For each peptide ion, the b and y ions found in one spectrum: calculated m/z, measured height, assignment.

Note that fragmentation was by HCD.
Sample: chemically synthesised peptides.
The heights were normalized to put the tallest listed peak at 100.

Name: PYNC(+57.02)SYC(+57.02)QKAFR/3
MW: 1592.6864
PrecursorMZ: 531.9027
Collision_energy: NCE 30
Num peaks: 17
175.12 36 y1
261.12 20 b2
322.19 15 y2
375.17 12 b3
393.22 39 y3
405.21 12 y6^2+
486.74 12 y7^2+
521.32 25 y4
530.26 21 y8^2+
610.27 52 y9^2+
649.38 20 y5
667.29 100 y10^2+
748.82 88 y11^2+
809.41 35 y6
972.47 25 y7
1059.50 31 y8
1219.53 10 y9

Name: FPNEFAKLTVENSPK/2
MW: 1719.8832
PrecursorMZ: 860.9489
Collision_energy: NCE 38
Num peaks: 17
147.11 41 y1
244.17 100 y2
245.13 25 b2
331.20 31 y3
359.17 22 b3
445.24 31 y4
488.21 53 b4
574.28 16 y5
635.28 8 b5
673.35 17 y6
706.32 7 b6
774.40 33 y7
787.41 11 y14^2+
887.48 38 y8
1015.58 25 y9
1086.62 24 y10
1233.68 9 y11

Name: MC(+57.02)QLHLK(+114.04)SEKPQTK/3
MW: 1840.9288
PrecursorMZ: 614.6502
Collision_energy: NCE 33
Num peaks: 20
147.11 18 y1
248.16 18 y2
292.08 29 b2
376.22 5 y3
420.14 13 b3
473.27 70 y4
586.84 11 y9^2+
601.37 14 y5
655.36 52 y10^2+
670.28 11 b5
711.91 30 y11^2+
730.41 8 y6
775.94 39 y12^2+
783.36 10 b6
817.44 30 y7
848.42 8 b13^2+
855.95 100 y13^2+
1059.58 23 y8
1172.66 16 y9
1309.72 8 y10

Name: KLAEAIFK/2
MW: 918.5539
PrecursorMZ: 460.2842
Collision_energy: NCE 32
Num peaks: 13
147.11 38 y1
242.19 7 b2
294.18 74 y2
313.22 4 b3
407.27 14 y3
442.27 42 b4
478.30 20 y4
513.30 16 b5
607.34 14 y5
626.39 23 b6
678.38 100 y6
773.46 6 b7
791.47 72 y7

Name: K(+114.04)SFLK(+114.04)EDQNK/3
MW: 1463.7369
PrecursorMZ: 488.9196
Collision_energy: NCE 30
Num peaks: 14
147.11 15 y1
261.16 21 y2
330.18 10 b2
389.21 19 y3
438.21 41 y6^2+
477.25 32 b3
494.76 18 y7^2+
504.24 54 y4
568.29 7 y8^2+
590.33 35 b4
633.28 100 y5
875.42 26 y6
988.51 7 y7
1135.57 3 y8

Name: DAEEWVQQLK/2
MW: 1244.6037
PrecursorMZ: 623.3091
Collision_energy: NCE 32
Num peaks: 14
147.11 45 y1
187.07 100 b2
260.20 28 y2
316.11 49 b3
388.26 33 y3
401.23 5 y6^2+
445.16 30 b4
516.31 58 y4
615.38 76 y5
631.24 12 b5
730.30 6 b6
801.46 79 y6
930.50 47 y7
1059.55 22 y8

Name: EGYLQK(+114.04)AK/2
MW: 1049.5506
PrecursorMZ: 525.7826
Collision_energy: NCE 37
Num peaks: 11
147.11 27 y1
187.07 27 b2
218.15 37 y2
350.13 25 b3
351.22 6 y5^2+
417.21 16 b6^2+
460.29 100 y3
588.35 65 y4
701.43 79 y5
864.49 11 y6
921.52 8 y7

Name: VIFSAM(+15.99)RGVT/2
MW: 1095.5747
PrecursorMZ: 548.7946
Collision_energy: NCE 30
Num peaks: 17
120.07 11 y1
213.16 64 b2
360.23 5 b3
369.18 17 y7^2+
432.26 3 y4
439.73 3 b8^2+
442.72 21 y8^2+
447.26 1 b4
499.26 3 y9^2+
579.29 8 y5
650.33 18 y6
737.36 48 y7
821.43 12 b7
878.46 4 b8
884.43 100 y8
977.52 3 b9
997.51 5 y9

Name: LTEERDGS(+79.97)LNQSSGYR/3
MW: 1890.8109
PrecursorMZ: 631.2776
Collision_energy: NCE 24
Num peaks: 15
175.12 17 y1
215.14 36 b2
349.17 9 y6^2+
395.20 12 y3
406.19 15 y7^2+
482.24 39 y4
569.27 100 y5
598.25 22 b10^2+
662.28 14 b11^2+
697.33 38 y6
774.83 9 y13^2+
811.37 17 y7
839.35 69 y14^2+
889.87 55 y15^2+
1195.50 7 b10